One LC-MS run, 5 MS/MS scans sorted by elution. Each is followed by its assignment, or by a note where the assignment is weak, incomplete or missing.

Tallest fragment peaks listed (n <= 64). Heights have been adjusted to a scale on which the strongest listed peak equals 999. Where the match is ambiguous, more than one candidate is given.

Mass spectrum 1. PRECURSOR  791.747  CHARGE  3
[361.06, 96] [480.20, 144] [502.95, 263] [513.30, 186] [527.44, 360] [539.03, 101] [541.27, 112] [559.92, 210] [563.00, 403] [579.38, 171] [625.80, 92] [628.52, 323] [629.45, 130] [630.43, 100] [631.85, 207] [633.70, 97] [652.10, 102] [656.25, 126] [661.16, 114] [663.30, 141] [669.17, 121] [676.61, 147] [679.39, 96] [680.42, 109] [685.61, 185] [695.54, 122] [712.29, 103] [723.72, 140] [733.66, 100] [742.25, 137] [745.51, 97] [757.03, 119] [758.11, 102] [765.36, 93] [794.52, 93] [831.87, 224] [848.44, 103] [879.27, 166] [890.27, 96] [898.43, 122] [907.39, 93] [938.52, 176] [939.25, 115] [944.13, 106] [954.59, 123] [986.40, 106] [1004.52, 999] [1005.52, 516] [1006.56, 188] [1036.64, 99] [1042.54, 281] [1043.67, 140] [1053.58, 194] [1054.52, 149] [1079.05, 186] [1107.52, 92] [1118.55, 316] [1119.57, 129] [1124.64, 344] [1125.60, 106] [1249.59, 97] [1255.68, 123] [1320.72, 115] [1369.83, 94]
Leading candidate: LIGDAAK(carb)NQVAMNPINTVFDAK
Confidence in the match: high
Chemical formula: C103H169N29O33S; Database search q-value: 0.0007
Fragment annotation:
[361.06, 96](unassigned) [480.20, 144](y4) [502.95, 263](y9^2) [513.30, 186](a6) [527.44, 360](b10^2) [539.03, 101](unassigned) [541.27, 112](b6) [559.92, 210](y10^2) [563.00, 403](b11^2) [579.38, 171](y5) [625.80, 92](y11^2) [628.52, 323](b12^2) [629.45, 130](unassigned) [630.43, 100](unassigned) [631.85, 207](unassigned) [633.70, 97](unassigned) [652.10, 102](unassigned) [656.25, 126](unassigned) [661.16, 114](y12^2) [663.30, 141](y6-17) [669.17, 121](unassigned) [676.61, 147](unassigned) [679.39, 96](unassigned) [680.42, 109](y6) [685.61, 185](b13^2) [695.54, 122](unassigned) [712.29, 103](unassigned) [723.72, 140](unassigned) [733.66, 100](unassigned) [742.25, 137](unassigned) [745.51, 97](unassigned) [757.03, 119](unassigned) [758.11, 102](unassigned) [765.36, 93](unassigned) [794.52, 93](y7) [831.87, 224](y15^2) [848.44, 103](unassigned) [879.27, 166](unassigned) [890.27, 96](unassigned) [898.43, 122](b17^2) [907.39, 93](y8) [938.52, 176](b18-18^2) [939.25, 115](unassigned) [944.13, 106](unassigned) [954.59, 123](b9) [986.40, 106](unassigned) [1004.52, 999](y9) [1005.52, 516](y9 M+1) [1006.56, 188](unassigned) [1036.64, 99](unassigned) [1042.54, 281](unassigned) [1043.67, 140](unassigned) [1053.58, 194](b10) [1054.52, 149](b10 M+1) [1079.05, 186](unassigned) [1107.52, 92](unassigned) [1118.55, 316](y10) [1119.57, 129](y10 M+1) [1124.64, 344](b11) [1125.60, 106](b11 M+1) [1249.59, 97](y11) [1255.68, 123](b12) [1320.72, 115](y12) [1369.83, 94](b13)

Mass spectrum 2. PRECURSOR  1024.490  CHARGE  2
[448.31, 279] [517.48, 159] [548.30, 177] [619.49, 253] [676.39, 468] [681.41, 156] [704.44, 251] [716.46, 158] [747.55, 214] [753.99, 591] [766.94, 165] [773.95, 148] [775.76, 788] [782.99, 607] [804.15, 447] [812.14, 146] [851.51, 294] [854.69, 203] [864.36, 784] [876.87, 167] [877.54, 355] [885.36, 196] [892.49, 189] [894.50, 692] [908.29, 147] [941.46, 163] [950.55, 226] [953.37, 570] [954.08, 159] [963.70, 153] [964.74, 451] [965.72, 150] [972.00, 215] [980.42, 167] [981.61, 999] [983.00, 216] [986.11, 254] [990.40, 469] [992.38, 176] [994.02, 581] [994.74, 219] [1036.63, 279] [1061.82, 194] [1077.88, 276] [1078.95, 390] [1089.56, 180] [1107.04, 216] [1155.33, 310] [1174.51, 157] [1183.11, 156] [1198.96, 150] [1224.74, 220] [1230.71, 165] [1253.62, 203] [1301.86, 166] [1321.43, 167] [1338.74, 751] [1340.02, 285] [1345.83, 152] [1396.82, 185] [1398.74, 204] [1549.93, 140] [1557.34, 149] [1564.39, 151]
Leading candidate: MFYGPGGPYALFAGK(carb)DASR
Confidence in the match: high
Chemical formula: C94H134N24O26S; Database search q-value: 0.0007
Fragment annotation:
[448.31, 279](y4) [517.48, 159](unassigned) [548.30, 177](unassigned) [619.49, 253](y5) [676.39, 468](y6) [681.41, 156](unassigned) [704.44, 251](unassigned) [716.46, 158](unassigned) [747.55, 214](y7) [753.99, 591](unassigned) [766.94, 165](unassigned) [773.95, 148](unassigned) [775.76, 788](y15^2) [782.99, 607](unassigned) [804.15, 447](y16^2) [812.14, 146](unassigned) [851.51, 294](unassigned) [854.69, 203](unassigned) [864.36, 784](unassigned) [876.87, 167](unassigned) [877.54, 355](unassigned) [885.36, 196](unassigned) [892.49, 189](unassigned) [894.50, 692](y8) [908.29, 147](unassigned) [941.46, 163](unassigned) [950.55, 226](unassigned) [953.37, 570](unassigned) [954.08, 159](unassigned) [963.70, 153](unassigned) [964.74, 451](unassigned) [965.72, 150](unassigned) [972.00, 215](unassigned) [980.42, 167](unassigned) [981.61, 999](unassigned) [983.00, 216](unassigned) [986.11, 254](unassigned) [990.40, 469](unassigned) [992.38, 176](unassigned) [994.02, 581](unassigned) [994.74, 219](unassigned) [1036.63, 279](unassigned) [1061.82, 194](unassigned) [1077.88, 276](unassigned) [1078.95, 390](unassigned) [1089.56, 180](unassigned) [1107.04, 216](unassigned) [1155.33, 310](unassigned) [1174.51, 157](unassigned) [1183.11, 156](unassigned) [1198.96, 150](unassigned) [1224.74, 220](unassigned) [1230.71, 165](unassigned) [1253.62, 203](unassigned) [1301.86, 166](unassigned) [1321.43, 167](unassigned) [1338.74, 751](y12) [1340.02, 285](unassigned) [1345.83, 152](unassigned) [1396.82, 185](unassigned) [1398.74, 204](unassigned) [1549.93, 140](y15) [1557.34, 149](unassigned) [1564.39, 151](unassigned)

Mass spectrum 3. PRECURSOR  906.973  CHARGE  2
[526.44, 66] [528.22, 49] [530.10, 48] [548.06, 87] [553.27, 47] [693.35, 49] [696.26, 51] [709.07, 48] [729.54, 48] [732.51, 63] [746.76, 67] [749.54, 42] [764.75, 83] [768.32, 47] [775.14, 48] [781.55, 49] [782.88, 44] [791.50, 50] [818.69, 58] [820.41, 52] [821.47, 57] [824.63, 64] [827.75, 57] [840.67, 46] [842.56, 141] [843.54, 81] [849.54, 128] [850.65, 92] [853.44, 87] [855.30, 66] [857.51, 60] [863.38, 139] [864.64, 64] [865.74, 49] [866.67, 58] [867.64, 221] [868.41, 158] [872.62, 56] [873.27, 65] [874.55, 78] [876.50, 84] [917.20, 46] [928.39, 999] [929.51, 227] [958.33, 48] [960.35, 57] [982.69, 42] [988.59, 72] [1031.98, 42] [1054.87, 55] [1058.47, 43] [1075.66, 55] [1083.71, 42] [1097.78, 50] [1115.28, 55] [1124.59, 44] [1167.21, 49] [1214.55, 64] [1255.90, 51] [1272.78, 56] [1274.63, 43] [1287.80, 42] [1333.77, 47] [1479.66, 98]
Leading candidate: VVLDVTSK(carb)PPATVEWE
Confidence in the match: low
Fragment annotation:
[526.44, 66](b5) [528.22, 49](unassigned) [530.10, 48](unassigned) [548.06, 87](unassigned) [553.27, 47](unassigned) [693.35, 49](unassigned) [696.26, 51](b7-18) [709.07, 48](unassigned) [729.54, 48](unassigned) [732.51, 63](unassigned) [746.76, 67](unassigned) [749.54, 42](unassigned) [764.75, 83](unassigned) [768.32, 47](unassigned) [775.14, 48](unassigned) [781.55, 49](unassigned) [782.88, 44](unassigned) [791.50, 50](unassigned) [818.69, 58](unassigned) [820.41, 52](unassigned) [821.47, 57](unassigned) [824.63, 64](unassigned) [827.75, 57](unassigned) [840.67, 46](unassigned) [842.56, 141](unassigned) [843.54, 81](unassigned) [849.54, 128](unassigned) [850.65, 92](unassigned) [853.44, 87](unassigned) [855.30, 66](unassigned) [857.51, 60](unassigned) [863.38, 139](unassigned) [864.64, 64](unassigned) [865.74, 49](unassigned) [866.67, 58](unassigned) [867.64, 221](b8-18) [868.41, 158](unassigned) [872.62, 56](unassigned) [873.27, 65](unassigned) [874.55, 78](unassigned) [876.50, 84](unassigned) [917.20, 46](unassigned) [928.39, 999](y8) [929.51, 227](y8 M+1) [958.33, 48](unassigned) [960.35, 57](unassigned) [982.69, 42](b9) [988.59, 72](unassigned) [1031.98, 42](unassigned) [1054.87, 55](unassigned) [1058.47, 43](unassigned) [1075.66, 55](unassigned) [1083.71, 42](unassigned) [1097.78, 50](unassigned) [1115.28, 55](unassigned) [1124.59, 44](unassigned) [1167.21, 49](unassigned) [1214.55, 64](unassigned) [1255.90, 51](unassigned) [1272.78, 56](unassigned) [1274.63, 43](unassigned) [1287.80, 42](unassigned) [1333.77, 47](b13-17) [1479.66, 98](b14)

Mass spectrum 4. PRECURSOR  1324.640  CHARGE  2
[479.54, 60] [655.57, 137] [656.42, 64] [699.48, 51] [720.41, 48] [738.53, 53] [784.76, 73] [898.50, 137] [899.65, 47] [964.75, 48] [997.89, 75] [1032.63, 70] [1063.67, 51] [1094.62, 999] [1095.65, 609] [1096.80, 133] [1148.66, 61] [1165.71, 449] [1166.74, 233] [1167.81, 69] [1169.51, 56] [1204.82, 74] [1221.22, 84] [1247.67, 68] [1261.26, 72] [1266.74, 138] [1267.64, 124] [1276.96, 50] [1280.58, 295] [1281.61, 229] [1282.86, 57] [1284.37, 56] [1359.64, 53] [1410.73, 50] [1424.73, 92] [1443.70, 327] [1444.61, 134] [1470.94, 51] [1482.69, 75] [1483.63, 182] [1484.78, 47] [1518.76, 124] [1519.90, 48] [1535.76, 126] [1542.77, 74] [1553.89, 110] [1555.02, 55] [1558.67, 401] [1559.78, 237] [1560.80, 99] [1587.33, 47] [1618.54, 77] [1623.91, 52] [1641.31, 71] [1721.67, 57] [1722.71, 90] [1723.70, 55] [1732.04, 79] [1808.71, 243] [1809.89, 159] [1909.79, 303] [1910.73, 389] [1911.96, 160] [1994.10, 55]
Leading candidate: TAGGPLQITSYDYDAPVNEYGFLR selected as M+1
Confidence in the match: very high
Chemical formula: C120H175N29O39; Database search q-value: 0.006
Fragment annotation:
[479.54, 60](unassigned) [655.57, 137](y5) [656.42, 64](y5 M+1) [699.48, 51](unassigned) [720.41, 48](b8-18) [738.53, 53](b8) [784.76, 73](unassigned) [898.50, 137](y7) [899.65, 47](y7 M+1) [964.75, 48](unassigned) [997.89, 75](unassigned) [1032.63, 70](unassigned) [1063.67, 51](unassigned) [1094.62, 999](y9) [1095.65, 609](y9 M+1) [1096.80, 133](unassigned) [1148.66, 61](y10-17) [1165.71, 449](y10) [1166.74, 233](y10 M+1) [1167.81, 69](unassigned) [1169.51, 56](unassigned) [1204.82, 74](b12) [1221.22, 84](unassigned) [1247.67, 68](unassigned) [1261.26, 72](unassigned) [1266.74, 138](unassigned) [1267.64, 124](unassigned) [1276.96, 50](unassigned) [1280.58, 295](y11) [1281.61, 229](y11 M+1) [1282.86, 57](unassigned) [1284.37, 56](unassigned) [1359.64, 53](unassigned) [1410.73, 50](unassigned) [1424.73, 92](unassigned) [1443.70, 327](y12) [1444.61, 134](y12 M+1) [1470.94, 51](unassigned) [1482.69, 75](b14) [1483.63, 182](unassigned) [1484.78, 47](unassigned) [1518.76, 124](unassigned) [1519.90, 48](unassigned) [1535.76, 126](b15-18) [1542.77, 74](unassigned) [1553.89, 110](b15) [1555.02, 55](b15 M+1) [1558.67, 401](y13) [1559.78, 237](y13 M+1) [1560.80, 99](unassigned) [1587.33, 47](unassigned) [1618.54, 77](unassigned) [1623.91, 52](unassigned) [1641.31, 71](unassigned) [1721.67, 57](y14) [1722.71, 90](unassigned) [1723.70, 55](unassigned) [1732.04, 79](b17-18) [1808.71, 243](y15) [1809.89, 159](y15 M+1) [1909.79, 303](y16) [1910.73, 389](y16 M+1) [1911.96, 160](unassigned) [1994.10, 55](unassigned)

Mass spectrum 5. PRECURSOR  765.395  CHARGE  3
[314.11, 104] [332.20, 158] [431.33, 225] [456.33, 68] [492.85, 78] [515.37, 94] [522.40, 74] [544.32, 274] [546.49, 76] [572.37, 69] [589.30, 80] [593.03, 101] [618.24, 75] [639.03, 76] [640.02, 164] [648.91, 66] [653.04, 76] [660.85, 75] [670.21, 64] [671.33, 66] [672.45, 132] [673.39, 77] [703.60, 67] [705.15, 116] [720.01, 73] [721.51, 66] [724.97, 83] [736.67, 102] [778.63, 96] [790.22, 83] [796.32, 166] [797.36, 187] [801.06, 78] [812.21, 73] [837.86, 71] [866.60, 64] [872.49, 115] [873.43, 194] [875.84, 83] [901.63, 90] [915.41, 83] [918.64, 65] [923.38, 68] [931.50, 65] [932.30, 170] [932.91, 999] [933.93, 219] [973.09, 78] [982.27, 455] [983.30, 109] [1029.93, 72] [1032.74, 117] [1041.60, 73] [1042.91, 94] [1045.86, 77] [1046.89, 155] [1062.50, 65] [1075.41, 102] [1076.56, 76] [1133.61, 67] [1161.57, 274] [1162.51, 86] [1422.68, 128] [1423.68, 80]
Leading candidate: LVDTN(deam)GAGDAFVGGFLSQLVQGK
Confidence in the match: low
Fragment annotation:
[314.11, 104](y3-18) [332.20, 158](y3) [431.33, 225](y4) [456.33, 68](unassigned) [492.85, 78](unassigned) [515.37, 94](unassigned) [522.40, 74](unassigned) [544.32, 274](b5 or y5) [546.49, 76](unassigned) [572.37, 69](b12-18^2) [589.30, 80](unassigned) [593.03, 101](unassigned) [618.24, 75](unassigned) [639.03, 76](unassigned) [640.02, 164](unassigned) [648.91, 66](unassigned) [653.04, 76](unassigned) [660.85, 75](unassigned) [670.21, 64](unassigned) [671.33, 66](unassigned) [672.45, 132](y6) [673.39, 77](unassigned) [703.60, 67](unassigned) [705.15, 116](unassigned) [720.01, 73](unassigned) [721.51, 66](unassigned) [724.97, 83](unassigned) [736.67, 102](unassigned) [778.63, 96](unassigned) [790.22, 83](unassigned) [796.32, 166](unassigned) [797.36, 187](unassigned) [801.06, 78](unassigned) [812.21, 73](unassigned) [837.86, 71](unassigned) [866.60, 64](unassigned) [872.49, 115](y8) [873.43, 194](unassigned) [875.84, 83](y18^2 or b18^2) [901.63, 90](unassigned) [915.41, 83](b10) [918.64, 65](unassigned) [923.38, 68](unassigned) [931.50, 65](unassigned) [932.30, 170](unassigned) [932.91, 999](b19^2) [933.93, 219](unassigned) [973.09, 78](b20-18^2) [982.27, 455](b20^2) [983.30, 109](unassigned) [1029.93, 72](unassigned) [1032.74, 117](y21-18^2) [1041.60, 73](y21^2) [1042.91, 94](unassigned) [1045.86, 77](unassigned) [1046.89, 155](unassigned) [1062.50, 65](b11) [1075.41, 102](unassigned) [1076.56, 76](unassigned) [1133.61, 67](y11) [1161.57, 274](b12) [1162.51, 86](b12 M+1) [1422.68, 128](b15) [1423.68, 80](b15 M+1)

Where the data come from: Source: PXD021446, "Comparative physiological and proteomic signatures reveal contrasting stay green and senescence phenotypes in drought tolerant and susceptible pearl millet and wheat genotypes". Organisms in this study: Triticum aestivum and [Pennisetum] glaucum subsp. monodii. Comparative physiological and proteomic study of drought stress responses in drought-tolerant and susceptible genotypes of pearl millet (843-22B, ICTP8203) and wheat (White Fife, TRI 5630). Roots, leaves and seeds were collected from well-watered control and drought-stressed plants with four biological replicates per condition to define stay-green and senescence proteome signatures. Proteins were cut into peptides with trypsin. Mass spectrometer: LTQ Orbitrap Elite. Fragmentation method: CID. The fragment scans are low resolution (about ±0.5 m/z).